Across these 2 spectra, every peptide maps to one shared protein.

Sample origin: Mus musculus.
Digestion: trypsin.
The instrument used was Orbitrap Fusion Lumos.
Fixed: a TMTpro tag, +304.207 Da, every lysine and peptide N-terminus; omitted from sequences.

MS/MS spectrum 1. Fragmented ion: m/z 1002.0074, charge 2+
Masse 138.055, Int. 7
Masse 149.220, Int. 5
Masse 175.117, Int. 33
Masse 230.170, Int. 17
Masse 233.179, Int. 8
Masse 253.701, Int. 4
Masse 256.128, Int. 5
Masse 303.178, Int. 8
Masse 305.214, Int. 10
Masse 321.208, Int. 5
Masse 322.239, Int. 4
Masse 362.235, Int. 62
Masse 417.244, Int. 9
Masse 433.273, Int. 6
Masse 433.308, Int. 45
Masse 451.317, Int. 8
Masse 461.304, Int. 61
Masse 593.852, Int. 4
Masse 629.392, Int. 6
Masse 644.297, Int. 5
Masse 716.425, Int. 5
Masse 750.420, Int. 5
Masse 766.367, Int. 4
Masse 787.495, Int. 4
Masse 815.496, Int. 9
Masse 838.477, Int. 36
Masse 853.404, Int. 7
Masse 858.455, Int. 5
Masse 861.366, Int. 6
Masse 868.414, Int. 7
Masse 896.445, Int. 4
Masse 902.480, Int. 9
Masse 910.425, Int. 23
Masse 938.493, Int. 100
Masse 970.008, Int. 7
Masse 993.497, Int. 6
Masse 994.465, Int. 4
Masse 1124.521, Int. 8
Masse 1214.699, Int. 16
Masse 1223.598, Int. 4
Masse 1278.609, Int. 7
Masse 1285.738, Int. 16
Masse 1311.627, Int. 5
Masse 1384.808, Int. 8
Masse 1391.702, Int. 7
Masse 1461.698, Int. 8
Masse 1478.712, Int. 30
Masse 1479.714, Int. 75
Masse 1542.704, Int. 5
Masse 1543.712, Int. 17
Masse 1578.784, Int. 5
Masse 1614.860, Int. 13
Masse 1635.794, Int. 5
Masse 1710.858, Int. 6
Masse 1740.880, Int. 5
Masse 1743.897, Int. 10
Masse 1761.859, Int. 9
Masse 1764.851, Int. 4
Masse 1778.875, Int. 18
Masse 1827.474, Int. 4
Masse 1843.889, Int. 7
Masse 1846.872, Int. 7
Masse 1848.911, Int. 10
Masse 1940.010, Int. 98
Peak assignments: y1 = 175.117, y3 = 417.244, y6 = 766.367, y7 = 853.404, y11++ = 644.297, y14 = 1542.704, b1 = 362.235, b2 = 461.304, b4 = 629.392, b5 = 716.425, b6 = 815.496, y10-CH4SO = 1124.521, y14-CH4SO = 1478.712, a2 = 433.308, a6 = 787.495, parent-CH4SO++ = 970.008, parent-NH3++ = 993.497, internal-PAS = 256.128, whole tag = 305.214
Proposed peptide: GVPASVSTM[+15.9949]SYGELER
ID confidence: confident

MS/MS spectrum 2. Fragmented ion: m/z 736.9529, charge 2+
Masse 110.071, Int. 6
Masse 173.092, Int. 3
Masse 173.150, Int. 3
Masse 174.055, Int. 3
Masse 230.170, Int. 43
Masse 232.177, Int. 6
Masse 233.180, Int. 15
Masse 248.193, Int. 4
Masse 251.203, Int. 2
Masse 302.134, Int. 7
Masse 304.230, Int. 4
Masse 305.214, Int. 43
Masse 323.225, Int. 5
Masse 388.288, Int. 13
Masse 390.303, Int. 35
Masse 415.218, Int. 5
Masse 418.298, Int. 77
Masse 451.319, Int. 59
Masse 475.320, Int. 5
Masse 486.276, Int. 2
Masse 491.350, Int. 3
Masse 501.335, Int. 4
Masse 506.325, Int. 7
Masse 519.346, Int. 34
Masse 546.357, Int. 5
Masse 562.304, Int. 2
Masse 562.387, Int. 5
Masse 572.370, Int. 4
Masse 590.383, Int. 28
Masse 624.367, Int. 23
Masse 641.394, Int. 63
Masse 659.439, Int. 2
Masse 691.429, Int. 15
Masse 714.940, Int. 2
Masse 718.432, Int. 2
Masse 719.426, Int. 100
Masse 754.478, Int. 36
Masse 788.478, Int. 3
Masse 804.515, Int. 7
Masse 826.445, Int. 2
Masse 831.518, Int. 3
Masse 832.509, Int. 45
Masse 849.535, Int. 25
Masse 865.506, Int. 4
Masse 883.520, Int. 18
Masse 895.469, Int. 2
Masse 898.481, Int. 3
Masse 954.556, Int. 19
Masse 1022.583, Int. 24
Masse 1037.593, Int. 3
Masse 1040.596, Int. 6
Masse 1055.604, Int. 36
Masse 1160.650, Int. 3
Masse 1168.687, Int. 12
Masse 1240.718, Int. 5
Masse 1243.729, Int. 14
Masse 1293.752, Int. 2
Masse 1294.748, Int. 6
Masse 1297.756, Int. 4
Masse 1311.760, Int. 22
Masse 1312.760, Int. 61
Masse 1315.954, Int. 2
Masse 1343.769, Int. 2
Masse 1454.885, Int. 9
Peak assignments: y1 = 451.319, y2 = 641.394, y3 = 754.478, y4 = 883.520, y5 = 954.556, y6 = 1055.604, b1 = 418.298, b2 = 519.346, b3 = 590.383, b4 = 719.426, b5 = 832.509, b6 = 1022.583, y2-NH3 = 624.367, y4-H2O = 865.506, y6-H2O = 1037.593, b2-H2O = 501.335, b3-H2O = 572.370, a1 = 390.303, a2 = 491.350, a3 = 562.387, a4 = 691.429, a5 = 804.515, internal-TA = 173.092, internal-TAE = 302.134, internal-TAEI = 415.218, whole tag = 305.214
Proposed peptide: LTAEIW[+3.9949]K
ID confidence: fairly confident

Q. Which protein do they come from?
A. Myosin-14 (Myh14, Q6URW6).